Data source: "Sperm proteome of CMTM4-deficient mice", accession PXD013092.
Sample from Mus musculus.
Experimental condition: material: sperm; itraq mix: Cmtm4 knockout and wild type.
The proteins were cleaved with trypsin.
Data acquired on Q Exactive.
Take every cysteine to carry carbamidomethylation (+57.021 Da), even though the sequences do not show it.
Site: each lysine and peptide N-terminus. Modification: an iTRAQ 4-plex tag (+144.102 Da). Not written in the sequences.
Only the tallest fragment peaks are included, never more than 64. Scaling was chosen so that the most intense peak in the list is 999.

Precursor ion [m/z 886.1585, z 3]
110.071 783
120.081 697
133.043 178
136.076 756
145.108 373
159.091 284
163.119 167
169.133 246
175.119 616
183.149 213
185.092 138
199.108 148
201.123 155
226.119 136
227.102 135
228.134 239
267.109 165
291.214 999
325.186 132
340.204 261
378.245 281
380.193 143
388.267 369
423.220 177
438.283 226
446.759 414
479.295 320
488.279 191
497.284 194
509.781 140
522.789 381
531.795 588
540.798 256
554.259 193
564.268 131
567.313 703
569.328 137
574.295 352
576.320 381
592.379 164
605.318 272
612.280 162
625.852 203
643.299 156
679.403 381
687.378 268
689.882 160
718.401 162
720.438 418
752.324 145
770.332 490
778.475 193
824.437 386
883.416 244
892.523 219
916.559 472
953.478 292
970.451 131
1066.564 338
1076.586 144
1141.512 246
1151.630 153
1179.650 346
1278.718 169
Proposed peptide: KFDVNTSAVQVLIEHIGNLDR
Reliability: 0.99
Competing matches: none close
PTMs: only the fixed ones
Chemical formula: C112[13C]6H194N32[15N]2O35
Theoretical neutral mass: 2655.4588 Da
Error: -1.9 ppm
Measured neutral mass: 2655.454 Da
Stretches of unproven order: K1-D3, G17-D20
Peak annotations: 110.071 imm(H) | 120.081 imm(F) | 145.108 whole tag | 175.119 y1 | 228.134 internal VQ | 267.109 internal EH | 340.204 b3(2+) | 380.193 internal IEH | 446.759 b5(2+) | 488.279 b6-18(2+) | 497.284 b6(2+) | 531.795 b7-18(2+) | 540.798 b7(2+) | 567.313 b8-18(2+) | 574.295 y5 | 576.320 b8(2+) | 625.852 b9(2+) | 679.403 b3 | 687.378 y6 | 689.882 b10(2+) | 778.475 b4 | 824.437 y7 | 953.478 y8 | 1066.564 y9 | 1151.630 b8 | 1179.650 y10 | 1278.718 y11